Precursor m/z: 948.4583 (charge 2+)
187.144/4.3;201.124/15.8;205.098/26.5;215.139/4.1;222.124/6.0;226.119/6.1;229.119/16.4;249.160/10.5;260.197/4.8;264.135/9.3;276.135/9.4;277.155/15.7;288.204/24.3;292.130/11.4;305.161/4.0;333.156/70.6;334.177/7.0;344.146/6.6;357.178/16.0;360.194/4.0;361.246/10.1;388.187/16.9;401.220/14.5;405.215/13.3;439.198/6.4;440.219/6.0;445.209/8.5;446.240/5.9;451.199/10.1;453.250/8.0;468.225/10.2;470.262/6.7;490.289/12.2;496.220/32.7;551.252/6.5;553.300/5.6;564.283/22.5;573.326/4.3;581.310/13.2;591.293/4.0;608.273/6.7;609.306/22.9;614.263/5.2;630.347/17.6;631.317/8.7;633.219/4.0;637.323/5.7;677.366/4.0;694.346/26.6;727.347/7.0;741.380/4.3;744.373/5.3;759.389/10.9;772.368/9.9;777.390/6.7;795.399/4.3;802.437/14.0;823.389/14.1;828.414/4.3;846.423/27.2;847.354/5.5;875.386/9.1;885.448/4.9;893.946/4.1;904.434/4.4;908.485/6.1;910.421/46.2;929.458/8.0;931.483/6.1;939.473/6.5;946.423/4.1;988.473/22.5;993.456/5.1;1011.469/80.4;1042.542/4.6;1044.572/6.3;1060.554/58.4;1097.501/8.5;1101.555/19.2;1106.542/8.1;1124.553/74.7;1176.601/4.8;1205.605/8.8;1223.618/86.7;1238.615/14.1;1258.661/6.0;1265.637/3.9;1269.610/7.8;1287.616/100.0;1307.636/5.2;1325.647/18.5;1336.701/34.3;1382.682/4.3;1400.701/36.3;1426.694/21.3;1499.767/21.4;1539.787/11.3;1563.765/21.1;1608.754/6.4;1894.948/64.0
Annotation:
187.144 → internal LT-CO
205.098 → b_2
215.139 → internal LT
249.160 → internal YL-CO
260.197 → y_2
264.135 → internal QY-CO
276.135 → internal FQ
277.155 → internal YL
292.130 → internal QY
305.161 → a_3
333.156 → b_3
361.246 → y_3
405.215 → internal QYL
439.198 → internal FQY
440.219 → internal YLY
468.225 → a_4
490.289 → y_4
496.220 → b_4
553.300 → internal YLYL
573.326 → y_5-CH4SO
581.310 → a_5
591.293 → b_5-H2O
609.306 → b_5
630.347 → y_6-CH4SO
637.323 → y_5
694.346 → y_6
744.373 → a_6
759.389 → y_7-CH4SO
772.368 → b_6
823.389 → y_7
846.423 → y_14++
885.448 → b_7
910.421 → y_8
993.456 → y_9-H2O
1011.469 → y_9
1060.554 → y_10-CH4SO
1106.542 → y_10-H2O
1124.553 → y_10
1223.618 → y_11-CH4SO
1269.610 → y_11-H2O
1287.616 → y_11
1336.701 → y_12-CH4SO
1382.682 → y_12-H2O
1400.701 → y_12
1499.767 → y_13-CH4SO
1563.765 → y_13
Potential peptides:
- GFQYLYLTSEGM[Oxidation]ETLK	99%
Modifications: oxidation on M12 | Mass error: -0.1 ppm | Matched intensity: 65% | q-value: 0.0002 | From protein: Acetyl-CoA carboxylase (ACC1, Q00955) | Position in protein: 1652-1667

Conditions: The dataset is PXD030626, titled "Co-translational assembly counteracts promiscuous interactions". The specimen is from Saccharomyces cerevisiae. Sample conditions: material: affinity pull-down eluate. The digestion used trypsin. The mass spectrometer was Orbitrap Fusion Lumos. Fragment m/z values are singly charged equivalents where a charge could be assigned, and as recorded otherwise.